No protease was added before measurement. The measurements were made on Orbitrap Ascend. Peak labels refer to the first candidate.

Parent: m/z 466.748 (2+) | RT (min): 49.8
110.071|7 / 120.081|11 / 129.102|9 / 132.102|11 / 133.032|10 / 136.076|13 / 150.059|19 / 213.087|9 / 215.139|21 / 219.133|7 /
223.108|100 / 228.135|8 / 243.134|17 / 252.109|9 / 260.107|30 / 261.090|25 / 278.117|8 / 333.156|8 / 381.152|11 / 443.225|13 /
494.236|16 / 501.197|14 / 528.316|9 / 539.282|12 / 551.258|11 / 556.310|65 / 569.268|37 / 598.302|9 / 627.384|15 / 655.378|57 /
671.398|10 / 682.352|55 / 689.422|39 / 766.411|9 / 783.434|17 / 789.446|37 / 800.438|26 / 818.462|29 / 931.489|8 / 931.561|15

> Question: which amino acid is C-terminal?
Methionine, i.e. M.

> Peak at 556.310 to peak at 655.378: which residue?
The interval measures 99.068 and matches valine (V), residue mass 99.068.

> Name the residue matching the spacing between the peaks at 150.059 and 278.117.
Taking the difference yields 128.058, in agreement with glutamine (Q), residue mass 128.059.

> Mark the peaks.
150.06 y1 +M
278.12 y2 +Q
443.23 b4
556.31 b5 +L
655.38 b6 +V
783.43 b7 +Q
260.11 y2-18
261.09 y2-17
539.28 b5-17
766.41 b7-17
528.32 a5
627.38 a6

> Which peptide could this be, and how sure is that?
KENALVQM, 99%

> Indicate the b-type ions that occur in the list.
b4, b5, b6 and b7.

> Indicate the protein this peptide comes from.
Polypyrimidine tract-binding protein 3 (PTBP3, O95758), residues 395 to 402 (not unique: other genes encoding it, 1).

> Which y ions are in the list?
y1 and y2.

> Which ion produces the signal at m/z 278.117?
The peak at m/z 278.117 comes from y2, that is, the last 2 residues (QM), charge 1+.